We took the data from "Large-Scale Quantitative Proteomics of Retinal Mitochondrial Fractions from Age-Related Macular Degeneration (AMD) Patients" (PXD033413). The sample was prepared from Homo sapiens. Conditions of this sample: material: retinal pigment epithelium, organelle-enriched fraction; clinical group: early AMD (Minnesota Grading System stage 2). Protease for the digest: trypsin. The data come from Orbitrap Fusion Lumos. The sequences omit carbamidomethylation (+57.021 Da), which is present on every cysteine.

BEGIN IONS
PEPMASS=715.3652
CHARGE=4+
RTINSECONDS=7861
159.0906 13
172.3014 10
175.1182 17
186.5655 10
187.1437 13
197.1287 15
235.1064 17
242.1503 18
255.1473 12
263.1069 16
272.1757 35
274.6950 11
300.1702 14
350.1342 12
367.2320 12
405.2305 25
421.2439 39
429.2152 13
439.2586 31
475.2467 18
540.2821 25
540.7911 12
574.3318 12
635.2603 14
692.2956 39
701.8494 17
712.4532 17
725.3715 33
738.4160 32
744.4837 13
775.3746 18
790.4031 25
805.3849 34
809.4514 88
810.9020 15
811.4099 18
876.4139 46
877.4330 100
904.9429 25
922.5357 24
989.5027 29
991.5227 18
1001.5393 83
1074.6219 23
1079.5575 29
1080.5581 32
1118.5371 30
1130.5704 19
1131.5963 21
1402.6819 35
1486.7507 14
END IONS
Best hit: NEKPVVAAIQGMAFGGGLELALGCHYR
Confidence: 99%
Mods: only the fixed ones; Molecular formula: C126H200N36O36S2; Calculated monoisotopic mass: 2857.4367 Da; Precursor error: -1.8 ppm; Explained intensity: 43%; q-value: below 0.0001; Protein match: Peroxisomal bifunctional enzyme (EHHADH, Q08426); Residues: 86-112
Fragment assignments:
- 175.1182: y1
- 242.1503: internal VAA
- 367.2320: internal PVVA
- 405.2305: b8++
- 475.2467: y3
- 635.2603: y4
- 692.2956: y5
- 701.8494: y13++
- 738.4160: b7
- 775.3746: y14++
- 805.3849: y6
- 809.4514: b8
- 810.9020: y15++
- 811.4099: y15++ isotope
- 876.4139: y7
- 904.9429: y17++
- 922.5357: b9
- 989.5027: y8
- 1118.5371: y9
- 1402.6819: y13